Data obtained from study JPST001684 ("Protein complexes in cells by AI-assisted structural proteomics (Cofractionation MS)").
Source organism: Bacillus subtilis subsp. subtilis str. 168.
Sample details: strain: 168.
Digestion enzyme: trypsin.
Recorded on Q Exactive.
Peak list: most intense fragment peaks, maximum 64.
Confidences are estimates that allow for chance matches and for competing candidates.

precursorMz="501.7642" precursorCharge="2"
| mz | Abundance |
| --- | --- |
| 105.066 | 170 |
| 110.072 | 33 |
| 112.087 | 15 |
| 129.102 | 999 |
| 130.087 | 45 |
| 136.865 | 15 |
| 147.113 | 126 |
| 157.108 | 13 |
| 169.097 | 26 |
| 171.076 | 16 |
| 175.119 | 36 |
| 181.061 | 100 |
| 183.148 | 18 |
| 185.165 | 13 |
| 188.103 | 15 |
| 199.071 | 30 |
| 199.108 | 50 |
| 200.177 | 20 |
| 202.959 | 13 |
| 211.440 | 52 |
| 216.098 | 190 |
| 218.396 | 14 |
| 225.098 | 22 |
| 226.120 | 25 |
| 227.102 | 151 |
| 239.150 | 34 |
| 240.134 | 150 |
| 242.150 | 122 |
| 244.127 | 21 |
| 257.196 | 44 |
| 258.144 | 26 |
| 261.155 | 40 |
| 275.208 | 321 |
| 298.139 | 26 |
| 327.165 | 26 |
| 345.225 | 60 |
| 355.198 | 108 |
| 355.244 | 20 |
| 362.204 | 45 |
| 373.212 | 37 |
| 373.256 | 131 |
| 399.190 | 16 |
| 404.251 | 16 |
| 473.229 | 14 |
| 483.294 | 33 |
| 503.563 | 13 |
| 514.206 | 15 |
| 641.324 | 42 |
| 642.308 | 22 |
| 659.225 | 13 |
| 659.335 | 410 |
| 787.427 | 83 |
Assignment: SQKPAETNK [0.99]
Mods: none; Elemental formula: C41H71N13O16; Calculated monoisotopic mass: 1001.5142 Da; Mass error: -0.3 ppm; Protein match: Translation initiation factor IF-2 (infB, P17889); Protein's organism: Bacillus subtilis; Neutral mass: 1001.514 Da
Fragment assignments:
129.102 y1-H2O
130.087 y1-NH3
147.113 y1
188.103 a2
199.071 b2-NH3
216.098 b2
244.127 y2-NH3
261.155 y2
298.139 PAE internal
327.165 b3-NH3
362.204 y3
399.190 PAET internal
641.324 b6
642.308 y6-NH3
659.335 y6
787.427 y7